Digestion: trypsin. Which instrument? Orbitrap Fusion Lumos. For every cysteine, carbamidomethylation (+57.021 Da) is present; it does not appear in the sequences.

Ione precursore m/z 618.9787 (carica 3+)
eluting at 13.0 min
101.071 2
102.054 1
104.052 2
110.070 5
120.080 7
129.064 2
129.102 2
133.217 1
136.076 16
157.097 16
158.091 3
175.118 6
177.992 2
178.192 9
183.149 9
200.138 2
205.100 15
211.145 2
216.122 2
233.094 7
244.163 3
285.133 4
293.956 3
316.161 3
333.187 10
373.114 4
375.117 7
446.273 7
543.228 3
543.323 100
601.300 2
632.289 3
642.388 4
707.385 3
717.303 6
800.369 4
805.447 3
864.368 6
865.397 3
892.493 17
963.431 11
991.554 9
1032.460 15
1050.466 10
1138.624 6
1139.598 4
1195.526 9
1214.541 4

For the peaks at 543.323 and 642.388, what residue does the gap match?
Spacing 99.065 -> valine (V), residue mass 99.068.

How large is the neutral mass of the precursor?
1853.914 Da; that is (m/z − 1.00728) times 3.

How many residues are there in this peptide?
The peptide has 16 residues.

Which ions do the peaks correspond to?
y1 +R at 175.118, y3 +TG at 333.187, y4 +I at 446.273, y5 +P at 543.323, y6 +V at 642.388, y7 +Y at 805.447, y8 +S at 892.493, y9 +V at 991.554, y10 +F at 1138.624, b2 +TM at 233.094, b6 at 717.303, b7 +F at 864.368, b8 +V at 963.431, b9 +S at 1050.466, y1-NH3 at 158.091, y3-NH3 at 316.161, b9-H2O at 1032.460, b10-H2O at 1195.526, a2 at 205.100, internal PI-CO at 183.149, internal PI at 211.145, internal FH at 285.133, immonium E at 102.054, immonium M at 104.052, immonium H at 110.070, immonium F at 120.080, immonium Y at 136.076

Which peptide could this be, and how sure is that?
1) TMEAFHFVSYVPITGR (0.99)

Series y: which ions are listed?
y1, y3, y4, y5, y6, y7, y8, y9 and y10.